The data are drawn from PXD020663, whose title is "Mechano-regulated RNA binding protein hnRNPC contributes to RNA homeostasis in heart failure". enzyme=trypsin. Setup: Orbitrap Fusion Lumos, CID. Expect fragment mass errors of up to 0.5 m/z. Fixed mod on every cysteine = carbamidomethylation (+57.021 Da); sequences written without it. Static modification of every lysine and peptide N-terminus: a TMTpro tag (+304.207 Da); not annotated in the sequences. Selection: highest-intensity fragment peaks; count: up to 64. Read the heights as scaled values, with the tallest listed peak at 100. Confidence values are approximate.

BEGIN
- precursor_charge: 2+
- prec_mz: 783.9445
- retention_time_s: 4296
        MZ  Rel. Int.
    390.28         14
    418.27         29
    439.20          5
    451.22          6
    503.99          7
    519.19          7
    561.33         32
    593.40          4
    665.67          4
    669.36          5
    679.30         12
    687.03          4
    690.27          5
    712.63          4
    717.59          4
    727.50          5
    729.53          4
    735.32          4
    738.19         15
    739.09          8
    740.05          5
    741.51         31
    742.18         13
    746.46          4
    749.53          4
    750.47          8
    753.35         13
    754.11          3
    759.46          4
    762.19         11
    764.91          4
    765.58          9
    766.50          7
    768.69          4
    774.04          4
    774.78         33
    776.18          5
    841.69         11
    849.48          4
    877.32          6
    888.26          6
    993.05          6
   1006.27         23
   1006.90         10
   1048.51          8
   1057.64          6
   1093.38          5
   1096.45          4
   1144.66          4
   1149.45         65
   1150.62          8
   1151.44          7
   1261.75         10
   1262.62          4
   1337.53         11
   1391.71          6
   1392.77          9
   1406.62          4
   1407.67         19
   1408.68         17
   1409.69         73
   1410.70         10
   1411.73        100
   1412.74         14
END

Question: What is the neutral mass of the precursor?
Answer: Neutral mass = 2 × (m/z − 1.00728) = 1565.874 Da.

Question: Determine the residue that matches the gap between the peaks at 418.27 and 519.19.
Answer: With a residue mass of 101.05, threonine (T) matches the gap of 100.92.

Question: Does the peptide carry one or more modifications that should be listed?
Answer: Modifications to report: none.

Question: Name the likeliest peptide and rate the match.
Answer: LTCVVESSVLR (prob. 0.99)

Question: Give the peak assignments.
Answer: {"390.28": "a(1)", "418.27": "b(1)", "519.19": "b(2)", "561.33": "y(5)", "679.30": "b(3)", "690.27": "y(6)", "750.47": "a(4)", "774.78": "p-H2O^2", "849.48": "a(5)", "877.32": "b(5)", "1048.51": "y(9)", "1093.38": "b(7)", "1149.45": "y(10)", "1150.62": "y(10) M+1", "1261.75": "b(9)-H2O", "1262.62": "b(9)-H2O M+1", "1392.77": "b(10)"}

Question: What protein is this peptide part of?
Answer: Titin (TTN, Q8WZ42), residues 33662 to 33672.

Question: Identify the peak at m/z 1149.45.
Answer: m/z 1149.45, ion y(10), the last 10 residues (TCVVESSVLR), charge 1+.

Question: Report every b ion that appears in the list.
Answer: b1, b2, b3, b5, b7 and b10.

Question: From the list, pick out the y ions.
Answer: y5, y6, y9 and y10.